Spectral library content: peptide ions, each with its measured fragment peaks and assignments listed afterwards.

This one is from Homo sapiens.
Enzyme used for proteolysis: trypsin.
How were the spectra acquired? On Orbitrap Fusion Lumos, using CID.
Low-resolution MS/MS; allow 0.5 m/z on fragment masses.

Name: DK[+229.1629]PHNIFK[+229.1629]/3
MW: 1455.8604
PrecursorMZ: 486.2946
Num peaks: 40
230.2 9
235.1 12
248.2 17
288.2 12
340.4 20
351.2 8
354.4 18 b4 2+
376.2 35 y1
377.2 8 y1 13C
402.9 11
409.0 54
411.4 79 b5 2+
415.2 14
434.2 8
444.5 26 y5 2+
445.4 8
448.2 24 y7 3+
449.4 13
454.0 27
455.2 20
456.3 12
459.1 7
463.0 8
467.7 35 b6 2+
468.3 41
473.2 53 b2
474.3 22 b2 13C
475.3 10
480.8 29
523.2 100 y2
524.3 56
541.4 8 b7 2+
564.1 14
586.4 9
630.2 12
636.4 33 y3
637.4 22
652.2 11
750.4 20 y4
751.4 20
Certainty: 99%

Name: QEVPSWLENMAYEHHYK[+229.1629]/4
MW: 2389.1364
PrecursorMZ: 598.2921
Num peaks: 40
312.1 4
339.1 7
340.2 4
357.1 3 b3
376.2 3 y1
407.3 3 y4 2+
411.9 4
471.8 3 y5 2+
474.7 9 y9 3+
505.2 6
509.5 55
511.8 6
517.8 6
523.2 3 b5-H2O
534.2 6
553.1 9 y6 2+
554.0 8
555.4 11 y11 3+
581.3 20
588.8 14 y7 2+
589.7 30
617.5 4
646.5 9 y13 3+
654.5 14 y8 2+
673.1 7
679.0 100 y14 3+
709.2 13 b6-H2O
710.2 6
711.7 55 y9 2+ or y15 3+
727.3 5 b6
728.3 3 b6 13C
767.1 6
767.7 5
775.7 11 y10 2+
776.5 18
792.1 8
822.3 4
823.3 3
832.5 4 y11 2+
1065.4 3
Certainty: 99%